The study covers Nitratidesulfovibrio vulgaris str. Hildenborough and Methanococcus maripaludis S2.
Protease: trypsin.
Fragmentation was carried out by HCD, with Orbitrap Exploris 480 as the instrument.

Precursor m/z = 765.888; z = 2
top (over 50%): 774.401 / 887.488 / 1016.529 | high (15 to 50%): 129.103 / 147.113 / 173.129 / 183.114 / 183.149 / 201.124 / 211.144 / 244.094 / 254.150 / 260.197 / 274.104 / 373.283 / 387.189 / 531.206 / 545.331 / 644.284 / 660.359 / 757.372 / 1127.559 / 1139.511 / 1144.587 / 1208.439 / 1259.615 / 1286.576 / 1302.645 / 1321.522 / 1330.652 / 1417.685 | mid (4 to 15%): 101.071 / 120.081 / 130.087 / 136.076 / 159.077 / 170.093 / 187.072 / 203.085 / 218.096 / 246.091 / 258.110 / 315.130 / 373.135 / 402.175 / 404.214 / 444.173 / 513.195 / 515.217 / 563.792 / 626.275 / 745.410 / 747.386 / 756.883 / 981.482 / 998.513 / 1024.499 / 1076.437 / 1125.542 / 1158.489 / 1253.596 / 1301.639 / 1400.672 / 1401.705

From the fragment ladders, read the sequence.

Since the precursor at m/z 765.888 has charge 2+, its neutral mass is 1529.761 Da.

y fragments, read from the C-terminus, starting with one water and one proton (19.018):
y1 147.113: +128.095 = K
y2 260.197: +113.084 = L/I
y3 373.283: +113.086 = L/I
y5 545.331: +172.048 = a gap (could be D + G, in either order)
y6 660.359: +115.028 = D
y7 774.401: +114.042 = N
y8 887.488: +113.087 = L/I
y9 1016.529: +129.041 = E
y10 1144.587: +128.058 = Q
y11 1259.615: +115.028 = D
y12 1330.652: +71.037 = A
y13 1417.685: +87.033 = S
From the final y ion to the whole peptide (MH+): 113.08 = L/I

b-ion ladder, read starting at the N-terminus, from a single proton (1.007):
b2 201.124: +200.117 = a gap (could be L/I + S, or T + V, in either order)
b 387.189: +186.065 = a gap (could be W, or A + D, or E + G, in either order)
b 644.284: +257.095 = a gap (could be E + Q, in either order)
b 757.372: +113.088 = L/I
b 1158.489: +401.117 = a gap of unknown composition
Interval from the last b ion to the full peptide (MH+ less H2O): 354.27 = a gap of unknown composition

These steps get as far as LSADQELND<gap 172.048>LLK, leaving the gaps open. Read L as L or I.

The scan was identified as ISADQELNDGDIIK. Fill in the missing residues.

172.048 = GD (calculated 172.048)
Peptide mass: 1529.757 Da (calculated).

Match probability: 99%
Fragment ions:
m/z 101.071: immonium Q
m/z 129.103: y1-H2O
m/z 130.087: y1-NH3
m/z 147.113: y1
m/z 159.077: internal SA
m/z 173.129: a2
m/z 183.114: b2-H2O
m/z 187.072: internal AD
m/z 201.124: b2
m/z 244.094: internal DQ
m/z 254.150: b3-H2O
m/z 258.110: internal QE
m/z 260.197: y2
m/z 274.104: internal SAD
m/z 315.130: internal ADQ
m/z 373.135: internal DQE
m/z 373.283: y3
m/z 387.189: b4
m/z 444.173: internal ADQE
m/z 545.331: y5
m/z 563.792: y10-H2O++
m/z 626.275: b6-H2O
m/z 644.284: b6
m/z 660.359: y6
m/z 756.883: precursor-H2O++
m/z 757.372: b7
m/z 774.401: y7
m/z 887.488: y8
m/z 998.513: y9-H2O
m/z 1016.529: y9
m/z 1127.559: y10-NH3
m/z 1144.587: y10
m/z 1158.489: b11
m/z 1259.615: y11
m/z 1330.652: y12
m/z 1417.685: y13